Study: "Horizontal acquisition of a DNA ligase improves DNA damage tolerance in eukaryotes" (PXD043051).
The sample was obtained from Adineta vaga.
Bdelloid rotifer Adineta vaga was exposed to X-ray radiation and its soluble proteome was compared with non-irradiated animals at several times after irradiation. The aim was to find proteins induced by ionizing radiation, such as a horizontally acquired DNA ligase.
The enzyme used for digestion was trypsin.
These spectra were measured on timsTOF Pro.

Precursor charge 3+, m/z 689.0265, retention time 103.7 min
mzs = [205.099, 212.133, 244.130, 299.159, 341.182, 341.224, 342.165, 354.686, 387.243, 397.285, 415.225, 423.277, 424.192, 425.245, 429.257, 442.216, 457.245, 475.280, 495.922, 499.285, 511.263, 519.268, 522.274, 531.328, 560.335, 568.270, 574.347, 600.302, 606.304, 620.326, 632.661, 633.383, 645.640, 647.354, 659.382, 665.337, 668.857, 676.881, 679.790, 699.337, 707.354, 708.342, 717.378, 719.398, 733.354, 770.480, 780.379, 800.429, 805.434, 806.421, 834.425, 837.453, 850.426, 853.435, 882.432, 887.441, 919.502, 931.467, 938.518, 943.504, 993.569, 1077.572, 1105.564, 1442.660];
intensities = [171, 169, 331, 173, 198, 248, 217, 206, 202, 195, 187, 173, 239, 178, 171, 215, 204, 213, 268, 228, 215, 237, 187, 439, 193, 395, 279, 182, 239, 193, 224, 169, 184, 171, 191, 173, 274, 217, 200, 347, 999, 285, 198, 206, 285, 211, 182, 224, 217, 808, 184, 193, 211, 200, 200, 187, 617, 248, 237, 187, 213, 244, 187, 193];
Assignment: GFVVGVSGGIDSALVSTLC(+57.02)AR
Confidence: good, 90%
Other contenders: none close
Modified residues: carbamidomethylation on C19
Monoisotopic mass: 2064.0674 Da
Error: -4.7 ppm
Intensity explained: 23%
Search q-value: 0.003
Observed mass: 2064.058 Da
Order taken from the database: G1-F2, V3-D11, S12-A13, L18-R21
Matched peaks: y4 = 519.27, y5 = 620.33, y6 = 707.35, y7 = 806.42, y8 = 919.50, y10 = 1077.57, b2 = 205.10, internal GVS = 244.13